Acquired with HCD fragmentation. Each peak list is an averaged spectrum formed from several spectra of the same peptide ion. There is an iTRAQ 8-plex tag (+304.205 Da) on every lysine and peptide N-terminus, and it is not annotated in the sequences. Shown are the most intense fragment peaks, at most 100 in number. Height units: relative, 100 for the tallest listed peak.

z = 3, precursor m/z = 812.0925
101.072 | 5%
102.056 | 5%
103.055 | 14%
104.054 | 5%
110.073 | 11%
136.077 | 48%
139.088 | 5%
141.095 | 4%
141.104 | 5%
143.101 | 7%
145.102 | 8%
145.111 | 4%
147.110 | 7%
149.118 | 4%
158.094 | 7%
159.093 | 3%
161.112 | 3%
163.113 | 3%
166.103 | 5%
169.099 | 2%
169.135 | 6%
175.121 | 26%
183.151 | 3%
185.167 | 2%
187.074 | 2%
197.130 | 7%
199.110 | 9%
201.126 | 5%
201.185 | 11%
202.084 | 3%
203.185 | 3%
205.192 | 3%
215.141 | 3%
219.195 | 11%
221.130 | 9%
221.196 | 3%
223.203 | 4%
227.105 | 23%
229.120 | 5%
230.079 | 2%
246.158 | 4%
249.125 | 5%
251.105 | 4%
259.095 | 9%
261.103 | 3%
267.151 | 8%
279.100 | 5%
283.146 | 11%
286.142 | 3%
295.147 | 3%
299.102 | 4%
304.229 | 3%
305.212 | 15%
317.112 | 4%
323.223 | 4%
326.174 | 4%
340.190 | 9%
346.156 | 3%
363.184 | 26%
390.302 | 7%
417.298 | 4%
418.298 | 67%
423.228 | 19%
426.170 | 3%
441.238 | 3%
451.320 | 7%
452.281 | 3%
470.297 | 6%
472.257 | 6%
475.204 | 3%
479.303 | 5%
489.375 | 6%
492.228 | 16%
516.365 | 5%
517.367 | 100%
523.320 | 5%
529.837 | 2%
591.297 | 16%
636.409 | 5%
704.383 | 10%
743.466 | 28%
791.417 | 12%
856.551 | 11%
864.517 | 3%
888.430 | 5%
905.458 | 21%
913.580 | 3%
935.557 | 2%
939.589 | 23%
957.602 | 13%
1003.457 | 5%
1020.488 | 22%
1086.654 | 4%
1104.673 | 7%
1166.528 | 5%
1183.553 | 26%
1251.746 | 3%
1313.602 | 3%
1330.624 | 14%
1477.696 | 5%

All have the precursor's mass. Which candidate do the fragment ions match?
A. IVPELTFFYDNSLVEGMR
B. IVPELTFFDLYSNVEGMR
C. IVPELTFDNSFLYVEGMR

IVPELTFFYDNSLVEGMR, labeled A.

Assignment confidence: 99%
Fragment assignments:
* 102.06 = Imm-E
* 104.05 = Imm-M
* 136.08 = Imm-Y
* 158.09 = y1-NH3+
* 169.14 = internal-VP-CO
* 175.12 = y1+
* 187.07 = internal-EG
* 197.13 = internal-VP
* 199.11 = internal-PE-CO
* 201.13 = internal-SL
* 202.08 = internal-NS
* 215.14 = internal-LT
* 221.13 = internal-TF-CO
* 227.11 = internal-PE
* 229.12 = internal-VE
* 230.08 = internal-DN
* 249.13 = internal-TF
* 251.11 = internal-YD-CO
* 267.15 = internal-FF-CO
* 279.10 = internal-YD
* 286.14 = internal-VEG
* 295.15 = internal-FF
* 299.10 = internal-DNS-H2O
* 305.21 = cleaved tag
* 317.11 = internal-DNS
* 326.17 = internal-VPE
* 340.19 = internal-PEL
* 346.16 = y3-NH3+
* 363.18 = y3+
* 390.30 = a1+
* 418.30 = b1+
* 426.17 = internal-FYD
* 441.24 = internal-PELT
* 475.20 = y4-NH3+
* 489.38 = a2+
* 492.23 = y4+
* 517.37 = b2+
* 591.30 = y5+
* 704.38 = y6+
* 743.47 = b4+
* 791.42 = y7+
* 856.55 = b5+
* 888.43 = y8-NH3+
* 905.46 = y8+
* 939.59 = b6-H2O+
* 957.60 = b6+
* 1003.46 = y9-NH3+
* 1020.49 = y9+
* 1086.65 = b7-H2O+
* 1104.67 = b7+
* 1166.53 = y10-NH3+
* 1183.55 = y10+
* 1251.75 = b8+
* 1313.60 = y11-NH3+
* 1330.62 = y11+
* 1477.70 = y12+